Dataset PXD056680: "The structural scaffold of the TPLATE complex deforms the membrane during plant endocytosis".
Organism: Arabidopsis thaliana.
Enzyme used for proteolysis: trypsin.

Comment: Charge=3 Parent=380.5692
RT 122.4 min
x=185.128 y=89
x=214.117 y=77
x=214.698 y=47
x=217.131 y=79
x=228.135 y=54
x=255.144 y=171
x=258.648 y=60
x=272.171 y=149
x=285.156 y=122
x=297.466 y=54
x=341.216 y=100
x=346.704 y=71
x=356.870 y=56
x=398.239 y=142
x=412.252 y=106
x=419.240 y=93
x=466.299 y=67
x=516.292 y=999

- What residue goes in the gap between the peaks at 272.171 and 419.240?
  The distance between the peaks is 147.069, which fits the residue mass of phenylalanine (F), 147.068.

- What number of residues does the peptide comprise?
  Peptide length = 10 residues.

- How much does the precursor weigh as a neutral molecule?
  The neutral mass is 1138.686 Da, from (m/z − 1.00728) × 3.

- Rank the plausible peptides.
  LAVNLIPFPR
Reliability: 0.99
Also possible: none

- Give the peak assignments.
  {"516.29": "y4", "255.14": "y2-NH3", "272.17": "y2", "398.24": "b4", "285.16": "internal AVN", "341.22": "internal NLI", "419.24": "y3", "185.13": "b2", "214.12": "internal VN", "258.65": "y4²⁺", "228.14": "internal NL"}